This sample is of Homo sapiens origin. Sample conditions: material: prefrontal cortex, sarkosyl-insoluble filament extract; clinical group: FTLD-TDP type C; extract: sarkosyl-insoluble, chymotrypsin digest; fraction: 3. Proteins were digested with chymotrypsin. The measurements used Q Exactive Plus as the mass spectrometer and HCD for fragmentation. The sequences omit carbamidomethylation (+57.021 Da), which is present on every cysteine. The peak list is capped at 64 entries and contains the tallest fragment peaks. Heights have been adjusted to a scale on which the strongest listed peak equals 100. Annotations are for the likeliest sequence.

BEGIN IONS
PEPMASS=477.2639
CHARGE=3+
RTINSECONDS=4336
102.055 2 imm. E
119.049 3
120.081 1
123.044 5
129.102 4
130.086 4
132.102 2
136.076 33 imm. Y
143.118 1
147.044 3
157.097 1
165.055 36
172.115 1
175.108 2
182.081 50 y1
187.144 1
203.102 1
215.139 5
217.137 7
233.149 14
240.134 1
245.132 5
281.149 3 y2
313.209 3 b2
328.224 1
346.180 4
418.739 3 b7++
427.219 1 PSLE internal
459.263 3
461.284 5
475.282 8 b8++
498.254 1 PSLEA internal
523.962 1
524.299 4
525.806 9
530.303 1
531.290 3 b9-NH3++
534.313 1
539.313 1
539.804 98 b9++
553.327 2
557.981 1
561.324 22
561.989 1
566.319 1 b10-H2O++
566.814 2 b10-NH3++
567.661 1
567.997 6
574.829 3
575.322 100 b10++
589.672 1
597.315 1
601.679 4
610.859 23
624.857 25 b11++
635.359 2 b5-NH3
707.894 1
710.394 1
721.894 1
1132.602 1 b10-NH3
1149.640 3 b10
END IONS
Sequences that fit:
* RREPLPSLEAVY | 0.99
Modified residues: none
Mass error: -1.8 ppm
Matched intensity: 63%
Backbone bonds with an ion: 6 of 11
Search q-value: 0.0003
Taxon: Homo sapiens
Observed mass: 1428.770 Da
Specificity: one end was not made by the enzyme